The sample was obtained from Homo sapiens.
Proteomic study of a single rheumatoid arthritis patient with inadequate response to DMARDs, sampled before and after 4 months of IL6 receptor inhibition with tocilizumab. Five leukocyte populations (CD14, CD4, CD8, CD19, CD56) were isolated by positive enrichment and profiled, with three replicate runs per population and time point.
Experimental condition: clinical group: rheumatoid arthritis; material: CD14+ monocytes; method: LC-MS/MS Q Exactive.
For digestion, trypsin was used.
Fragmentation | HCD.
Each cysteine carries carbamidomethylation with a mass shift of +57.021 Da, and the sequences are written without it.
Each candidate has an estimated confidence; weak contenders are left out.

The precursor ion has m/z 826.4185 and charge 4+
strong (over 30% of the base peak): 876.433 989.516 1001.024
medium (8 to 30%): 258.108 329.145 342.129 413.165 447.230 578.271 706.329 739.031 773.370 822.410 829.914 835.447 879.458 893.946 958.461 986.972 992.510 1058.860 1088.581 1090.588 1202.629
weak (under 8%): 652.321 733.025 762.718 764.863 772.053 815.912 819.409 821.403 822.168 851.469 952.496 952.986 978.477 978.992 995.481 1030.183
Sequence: KSKENPRNFSDNQLQEGKNVIGLQMGTNR
Est. probability: 0.99
Next best: none close
Elemental formula: C137H228N46O47S | Theoretical neutral mass: 3301.6586 Da | Mass error: -4.1 ppm | Protein's organism: Homo sapiens | Neutral mass: 3301.645 Da
Assigned peaks:
| m/z | ion |
|---|---|
| 258.108 | internal-QE |
| 447.230 | y(4) |
| 578.271 | y(5) |
| 652.321 | b(11)++ |
| 706.329 | y(6) |
| 739.031 | b(19)+++ |
| 764.863 | b(13)-NH3++ |
| 772.053 | b(20)+++ |
| 773.370 | b(13)++ |
| 819.409 | y(7) |
| 821.403 | b(14)-NH3++ |
| 822.168 | p-NH3++++ |
| 829.914 | b(14)++ |
| 876.433 | y(8) |
| 879.458 | y(16)++ |
| 893.946 | b(15)++ |
| 958.461 | b(16)++ |
| 986.972 | b(17)++ |
| 989.516 | y(9) |
| 1058.860 | y(28)+++ |
| 1088.581 | y(10) |
| 1202.629 | y(11) |